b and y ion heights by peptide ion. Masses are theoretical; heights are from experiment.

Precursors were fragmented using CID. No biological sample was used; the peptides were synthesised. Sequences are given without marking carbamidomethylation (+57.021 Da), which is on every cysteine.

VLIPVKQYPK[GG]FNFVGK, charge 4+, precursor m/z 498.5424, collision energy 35
204.134 10 y2
213.160 120 b2
303.203 10 y3
326.244 30 b3
450.271 20 y4
471.295 10 b8++
525.790 80 y8++
555.975 929 y13+++
564.314 30 y5
593.670 999 y14+++
607.322 10 y9++
631.365 70 y15+++
711.382 20 y6
735.399 10 y11++
784.933 10 y12++
833.459 70 y13++

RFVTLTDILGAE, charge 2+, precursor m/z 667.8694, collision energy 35
219.098 40 y2
276.119 110 y3
389.203 160 y4
403.245 60 b3
473.771 80 b8++
502.287 70 y5
504.293 40 b4
530.313 100 b9++
558.824 859 b10++
594.343 999 b11++
617.377 190 b5
718.362 150 y7
831.446 20 y8
833.452 70 b7
932.494 60 y9
946.536 360 b8
1059.620 500 b9
1116.641 160 b10
1187.678 70 b11

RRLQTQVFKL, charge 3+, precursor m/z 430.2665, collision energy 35
132.102 30 y1
260.197 40 y2
392.233 440 b6++
407.265 20 y3
441.767 210 b7++
506.334 20 y4
515.301 999 b8++
579.349 360 b9++

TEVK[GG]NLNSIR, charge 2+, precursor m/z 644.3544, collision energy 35
231.098 180 b2
288.203 60 y2
301.685 10 y5++
330.166 80 b3
375.235 210 y3
479.775 170 y7++
489.278 300 y4
500.757 30 b8++
529.309 999 y8++
557.299 30 b9++
572.304 200 b4
593.831 100 y9++
602.362 220 y5
686.347 40 b5
716.405 589 y6
799.431 150 b6
913.474 100 b7
958.543 330 y7
1000.506 40 b8
1057.611 80 y8
1113.590 90 b9

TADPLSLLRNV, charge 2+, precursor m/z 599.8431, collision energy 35
173.092 60 b2
232.129 130 y2
288.119 430 b3
351.219 70 y6++
385.172 60 b4
388.230 509 y3
407.761 40 y7++
456.287 689 y8++
484.282 150 b9++
498.256 380 b5
501.314 579 y4
513.801 759 y9++
541.304 999 b10++
549.319 270 y10++
585.288 310 b6
614.398 320 y5
698.372 290 b7
701.430 519 y6
811.456 310 b8
814.515 60 y7
911.567 889 y8
967.557 450 b9
1026.594 480 y9
1081.600 30 b10

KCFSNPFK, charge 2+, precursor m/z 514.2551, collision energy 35
289.133 40 b2
294.181 20 y2
367.668 20 b6++
391.234 130 y3
436.201 10 b3
441.202 30 b7++
450.208 80 y7++
505.277 669 y4
592.309 90 y5
637.276 170 b5
734.329 10 b6
739.377 350 y6
881.397 160 b7
899.408 999 y7

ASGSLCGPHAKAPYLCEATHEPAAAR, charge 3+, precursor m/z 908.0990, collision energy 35
303.130 30 b4
317.193 20 y3
376.196 50 y7++
388.230 30 y4
416.214 20 b5
426.720 40 y8++
434.193 30 b9++
462.238 50 y9++
469.711 20 b10++
485.283 789 y5
526.760 40 y10++
533.759 20 b11++
569.277 40 b12++
576.245 50 b6
606.775 110 y11++
614.326 410 y6
617.803 40 b13++
633.266 50 b7
663.317 110 y12++
699.335 70 b14++
730.319 100 b8
744.849 50 y13++
751.385 549 y7
755.877 160 b15++
793.375 569 y14++
828.894 390 y15++
835.893 160 b16++
852.432 519 y8
867.378 180 b9
892.941 450 y16++
900.414 50 b17++
923.469 340 y9
928.460 270 y17++
935.932 220 b18++
938.415 230 b10
986.456 200 b19++
996.989 100 y18++
1045.516 350 y19++
1052.512 260 y10
1054.986 240 b20++
1066.510 210 b11
1074.026 579 y20++
1119.507 999 b21++
1137.547 160 b12
1154.042 320 y21++
1168.033 40 b22++
1203.552 90 b23++
1210.583 100 y22++
1212.543 320 y11
1234.600 10 b13
1239.070 80 b24++
1254.100 50 y23++
1274.589 190 b25++
1282.610 40 y24++
1325.627 90 y12
1397.663 80 b14
1488.690 30 y13
1510.747 80 b15
1585.743 110 y14
1656.780 30 y15
1670.778 20 b16
1784.875 20 y16
1799.820 40 b17
1870.857 20 b18
1971.905 20 b19

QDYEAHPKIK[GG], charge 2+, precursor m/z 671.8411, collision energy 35
244.093 40 b2
261.156 100 y1
368.727 20 y5++
374.240 100 y2
404.245 40 y6++
407.156 20 b3
468.767 20 y7++
485.225 20 b8++
502.335 90 y3
536.199 30 b4
550.298 300 y8++
599.388 999 y4
607.236 120 b5
607.812 50 y9++
736.446 160 y5
744.295 290 b6
807.484 120 y6
841.348 20 b7
936.526 30 y7
969.442 40 b8
1082.526 40 b9
1099.589 50 y8
1214.616 10 y9

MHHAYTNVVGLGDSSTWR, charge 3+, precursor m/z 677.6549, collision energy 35
269.107 20 b2
361.198 40 y2
428.182 20 b7++
461.225 30 y8++
462.246 60 y3
477.203 10 b4
477.716 280 b8++
489.736 60 y9++
527.250 350 b9++
539.270 90 y10++
549.278 100 y4
555.761 200 b10++
588.804 30 y11++
612.303 999 b11++
636.310 90 y5
640.814 360 b12++
645.826 60 y12++
698.327 100 b13++
741.843 180 b14++
751.337 180 y6
777.881 10 y14++
785.359 120 b15++
808.358 509 y7
813.400 10 y15++
835.883 110 b16++
855.357 20 b7
881.929 20 y16++
921.442 70 y8
928.923 90 b17++
950.458 30 y17++
954.425 60 b8
978.464 300 y9
1053.493 60 b9
1077.532 60 y10
1110.515 40 b10

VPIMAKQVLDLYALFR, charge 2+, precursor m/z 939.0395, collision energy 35
310.213 20 b3
322.187 50 y2
435.271 60 y3
441.253 90 b4
506.309 190 y4
512.290 180 b5
604.857 10 b11++
640.385 270 b6
669.372 260 y5
683.398 100 y11++
718.917 110 y12++
721.907 20 b13++
768.444 180 b7
778.449 20 b14++
782.456 669 y6
784.437 340 y13++
840.979 150 y14++
851.984 60 b15++
867.512 300 b8
889.505 539 y15++
897.483 440 y7
980.596 210 b9
1010.567 659 y8
1095.623 390 b10
1109.635 559 y9
1208.707 160 b11
1237.694 999 y10
1365.789 400 y11
1371.771 140 b12
1436.826 260 y12
1442.808 60 b13
1555.892 70 b14
1567.866 140 y13
1680.951 50 y14
1702.960 50 b15

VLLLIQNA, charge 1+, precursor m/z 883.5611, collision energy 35
326.244 270 b3
332.156 140 y3
439.328 719 b4
445.241 260 y4
552.412 999 b5
558.325 230 y5
671.409 290 y6
680.471 999 b6
784.493 30 y7
794.513 709 b7

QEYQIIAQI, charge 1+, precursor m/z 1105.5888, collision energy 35
421.172 140 b3
549.230 60 b4
557.366 30 y5
662.314 250 b5
685.424 30 y6
775.398 559 b6
846.436 589 b7
848.488 90 y7
974.494 999 b8

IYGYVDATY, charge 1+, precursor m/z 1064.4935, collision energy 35
334.176 45 b3
469.193 182 y4
497.239 114 b4
568.261 454 y5
596.308 431 b5
711.335 363 b6
731.325 68 y6
782.372 999 b7
788.346 182 y7
883.420 931 b8
951.409 45 y8